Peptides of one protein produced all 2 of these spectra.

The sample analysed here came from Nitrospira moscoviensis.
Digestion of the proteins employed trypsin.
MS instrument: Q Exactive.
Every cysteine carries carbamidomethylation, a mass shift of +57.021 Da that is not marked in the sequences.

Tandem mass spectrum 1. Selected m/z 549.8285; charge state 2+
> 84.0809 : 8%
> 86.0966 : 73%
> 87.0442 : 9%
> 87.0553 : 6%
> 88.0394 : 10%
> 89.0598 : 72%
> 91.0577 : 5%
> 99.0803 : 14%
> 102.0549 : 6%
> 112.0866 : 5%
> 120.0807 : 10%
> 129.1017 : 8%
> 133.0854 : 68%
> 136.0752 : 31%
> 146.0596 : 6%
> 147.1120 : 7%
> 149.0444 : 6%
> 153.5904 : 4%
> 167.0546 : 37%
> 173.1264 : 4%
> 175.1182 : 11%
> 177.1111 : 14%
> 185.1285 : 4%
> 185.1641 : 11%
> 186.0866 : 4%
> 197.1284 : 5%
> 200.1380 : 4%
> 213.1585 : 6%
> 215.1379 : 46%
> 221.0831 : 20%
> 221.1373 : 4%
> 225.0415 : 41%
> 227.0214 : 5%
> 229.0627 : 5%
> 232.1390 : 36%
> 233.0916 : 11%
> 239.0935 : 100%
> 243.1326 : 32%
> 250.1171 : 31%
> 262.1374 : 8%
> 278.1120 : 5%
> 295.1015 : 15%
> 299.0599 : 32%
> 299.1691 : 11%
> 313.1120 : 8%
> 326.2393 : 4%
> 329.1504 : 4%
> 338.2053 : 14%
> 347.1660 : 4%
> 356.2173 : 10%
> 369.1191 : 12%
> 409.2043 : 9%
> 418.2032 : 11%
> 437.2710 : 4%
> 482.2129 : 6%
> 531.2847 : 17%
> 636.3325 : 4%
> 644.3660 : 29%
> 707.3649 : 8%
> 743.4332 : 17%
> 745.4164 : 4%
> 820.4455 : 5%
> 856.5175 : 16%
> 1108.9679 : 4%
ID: EILVLLADGR, 99%
Assigned peaks: y1+ (175.1182), y2+ (232.1390), y3+ (347.1660), y4+ (418.2032), y5+ (531.2847), y6+ (644.3660), y7+ (743.4332), y8+ (856.5175), b2+ (243.1326), b3+ (356.2173), y3-H2O+ (329.1504), b3-H2O+ (338.2053), b4-H2O+ (437.2710), a1+ (102.0549), a2+ (215.1379), internal ILV (326.2393), immonium L/I (86.0966), immonium D (88.0394), immonium R-NH3 (112.0866)

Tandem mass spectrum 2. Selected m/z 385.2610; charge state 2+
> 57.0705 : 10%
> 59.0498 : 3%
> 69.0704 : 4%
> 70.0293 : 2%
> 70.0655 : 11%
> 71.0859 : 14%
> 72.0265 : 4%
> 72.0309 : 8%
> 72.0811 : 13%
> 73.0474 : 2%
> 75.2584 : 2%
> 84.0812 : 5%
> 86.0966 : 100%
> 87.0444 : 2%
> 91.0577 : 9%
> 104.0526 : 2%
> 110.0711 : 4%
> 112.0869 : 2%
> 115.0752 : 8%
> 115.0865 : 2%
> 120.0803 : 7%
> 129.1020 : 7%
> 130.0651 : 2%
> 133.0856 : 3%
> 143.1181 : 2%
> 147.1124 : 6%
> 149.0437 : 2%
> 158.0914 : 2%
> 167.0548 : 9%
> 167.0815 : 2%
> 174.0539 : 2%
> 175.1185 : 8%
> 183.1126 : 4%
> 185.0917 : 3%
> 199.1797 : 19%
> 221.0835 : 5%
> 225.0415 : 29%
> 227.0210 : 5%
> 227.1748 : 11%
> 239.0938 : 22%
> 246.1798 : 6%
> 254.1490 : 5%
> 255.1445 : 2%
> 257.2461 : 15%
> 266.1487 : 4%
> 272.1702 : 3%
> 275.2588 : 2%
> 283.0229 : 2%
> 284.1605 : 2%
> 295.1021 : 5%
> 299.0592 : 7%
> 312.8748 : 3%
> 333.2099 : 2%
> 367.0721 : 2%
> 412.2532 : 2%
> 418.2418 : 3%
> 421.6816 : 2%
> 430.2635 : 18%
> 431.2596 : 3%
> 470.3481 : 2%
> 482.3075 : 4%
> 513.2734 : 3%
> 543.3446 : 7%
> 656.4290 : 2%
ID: ILLPSVK, 99%
Assigned peaks: y1+ (147.1124), y2+ (246.1798), y3+ (333.2099), y4+ (430.2635), y5+ (543.3446), y6+ (656.4290), b2+ (227.1748), y1-H2O+ (129.1020), y4-H2O+ (412.2532), a2+ (199.1797), internal PS-H2O (167.0815), internal PS (185.0917), internal PSV-H2O (266.1487), internal PSV (284.1605), immonium P (70.0655), immonium V (72.0811), immonium K-NH3 (84.0812), immonium L/I (86.0966)

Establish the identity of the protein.
Response regulator, LuxR family (NITMOv2_2539, A0A0K2GED7).

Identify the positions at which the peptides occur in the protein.
ILLPSVK (71-77), EILVLLADGR (157-166).

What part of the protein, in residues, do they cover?
A total of 17 of 213 residues (8%).